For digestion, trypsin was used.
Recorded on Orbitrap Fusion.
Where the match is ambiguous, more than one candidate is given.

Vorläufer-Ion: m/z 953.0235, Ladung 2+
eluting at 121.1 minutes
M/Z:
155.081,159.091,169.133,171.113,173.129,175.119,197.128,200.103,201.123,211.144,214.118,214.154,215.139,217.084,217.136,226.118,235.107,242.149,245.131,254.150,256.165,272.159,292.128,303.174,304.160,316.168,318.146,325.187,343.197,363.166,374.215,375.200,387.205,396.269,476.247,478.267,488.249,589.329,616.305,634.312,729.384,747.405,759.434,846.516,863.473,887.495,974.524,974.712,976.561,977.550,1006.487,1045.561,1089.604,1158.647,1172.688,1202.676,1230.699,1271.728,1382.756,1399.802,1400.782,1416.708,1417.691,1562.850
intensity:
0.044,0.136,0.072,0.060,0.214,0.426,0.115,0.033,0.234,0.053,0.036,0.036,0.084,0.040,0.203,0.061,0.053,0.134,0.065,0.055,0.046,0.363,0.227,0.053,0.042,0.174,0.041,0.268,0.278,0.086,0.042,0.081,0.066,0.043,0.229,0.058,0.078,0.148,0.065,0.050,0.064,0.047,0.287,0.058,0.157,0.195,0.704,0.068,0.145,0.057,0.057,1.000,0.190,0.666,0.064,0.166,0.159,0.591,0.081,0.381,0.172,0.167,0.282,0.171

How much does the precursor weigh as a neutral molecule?
A neutral mass of 1904.032 Da follows from (m/z − 1.00728) × 2.

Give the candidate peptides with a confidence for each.
SLAAYQLLASQGLLTAER
Confidence in the match: confident, 99%

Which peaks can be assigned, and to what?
[(171.11, "int. GL"), (173.13, "a2"), (175.12, "y1"), (197.13, "int. LT-H2O"), (201.12, "b2"), (214.15, "int. QL-CO"), (215.14, "int. LT"), (235.11, "int. AY"), (242.15, "int. QL"), (254.15, "b3-H2O"), (256.17, "int. LAA"), (272.16, "b3"), (292.13, "int. YQ"), (304.16, "y2"), (325.19, "b4-H2O"), (343.20, "b4"), (363.17, "int. AYQ"), (375.20, "y3"), (476.25, "y4"), (488.25, "b5-H2O"), (589.33, "y5"), (616.31, "b6-H2O"), (634.31, "b6"), (729.38, "b7-H2O"), (747.41, "b7"), (759.43, "y7"), (887.50, "y8"), (974.52, "y9"), (1045.56, "y10"), (1158.65, "y11"), (1271.73, "y12"), (1382.76, "y13-NH3"), (1562.85, "y14")]

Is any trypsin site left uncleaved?
None were missed.

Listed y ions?
y1, y2, y3, y4, y5, y7, y8, y9, y10, y11, y12 and y14.

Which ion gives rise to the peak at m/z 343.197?
The ion b4 gives the peak at m/z 343.197; it corresponds to the first 4 residues (SLAA), charge 1+.

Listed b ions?
b2, b3, b4, b6 and b7.